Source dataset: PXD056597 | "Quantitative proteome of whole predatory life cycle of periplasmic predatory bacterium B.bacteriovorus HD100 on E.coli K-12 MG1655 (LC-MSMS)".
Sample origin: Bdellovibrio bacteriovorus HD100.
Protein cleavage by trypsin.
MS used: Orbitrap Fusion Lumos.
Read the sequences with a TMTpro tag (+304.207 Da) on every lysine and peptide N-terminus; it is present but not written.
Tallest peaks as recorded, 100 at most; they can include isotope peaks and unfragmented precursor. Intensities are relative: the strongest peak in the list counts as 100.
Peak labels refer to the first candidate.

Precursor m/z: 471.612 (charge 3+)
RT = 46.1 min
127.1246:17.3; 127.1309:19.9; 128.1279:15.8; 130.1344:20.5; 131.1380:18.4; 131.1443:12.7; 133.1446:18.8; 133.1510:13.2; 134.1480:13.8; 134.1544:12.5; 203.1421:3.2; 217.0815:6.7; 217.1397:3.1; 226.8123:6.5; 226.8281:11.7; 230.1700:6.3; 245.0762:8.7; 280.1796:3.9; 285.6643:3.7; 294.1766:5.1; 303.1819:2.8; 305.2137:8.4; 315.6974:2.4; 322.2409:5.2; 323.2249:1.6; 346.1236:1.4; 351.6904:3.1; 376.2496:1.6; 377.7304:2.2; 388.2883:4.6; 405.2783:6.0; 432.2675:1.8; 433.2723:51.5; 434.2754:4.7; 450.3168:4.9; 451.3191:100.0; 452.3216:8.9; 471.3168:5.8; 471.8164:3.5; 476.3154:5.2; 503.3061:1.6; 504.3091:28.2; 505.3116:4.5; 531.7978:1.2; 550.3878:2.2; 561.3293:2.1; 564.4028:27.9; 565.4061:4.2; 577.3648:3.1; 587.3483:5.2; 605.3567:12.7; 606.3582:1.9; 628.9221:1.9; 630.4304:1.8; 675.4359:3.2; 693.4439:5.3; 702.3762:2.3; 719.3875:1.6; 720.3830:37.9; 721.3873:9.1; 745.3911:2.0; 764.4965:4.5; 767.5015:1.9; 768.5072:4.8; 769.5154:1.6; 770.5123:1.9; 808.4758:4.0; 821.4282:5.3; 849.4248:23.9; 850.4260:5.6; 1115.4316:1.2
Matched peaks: [(451.3191, "y1+"), (564.4028, "y2+"), (693.4439, "y3+"), (808.4758, "y4+"), (433.2723, "b1+"), (504.3091, "b2+"), (605.3567, "b3+"), (720.3830, "b4+"), (849.4248, "b5+"), (675.4359, "y3-H2O+"), (587.3483, "b3-H2O+"), (702.3762, "b4-H2O+"), (405.2783, "a1+"), (476.3154, "a2+"), (577.3648, "a3+"), (821.4282, "a5+"), (217.0815, "int TD"), (245.0762, "int DE"), (346.1236, "int TDE"), (305.2137, "whole tag"), (127.1246, "tag reporter"), (127.1309, "tag reporter"), (128.1279, "tag reporter"), (130.1344, "tag reporter"), (131.1380, "tag reporter"), (131.1443, "tag reporter"), (133.1446, "tag reporter"), (133.1510, "tag reporter"), (134.1480, "tag reporter"), (134.1544, "tag reporter"), (434.2754, "b1+ isotope"), (452.3216, "y1+ isotope"), (505.3116, "b2+ isotope"), (565.4061, "y2+ isotope"), (606.3582, "b3+ isotope"), (721.3873, "b4+ isotope"), (850.4260, "b5+ isotope")]
Candidate sequences:
1) QATDELK - 0.99
Elemental formula: C49[13C]14H107N11[15N]4O20
Calculated mass: 1411.8168 Da
Backbone bonds with an ion: 6 of 6
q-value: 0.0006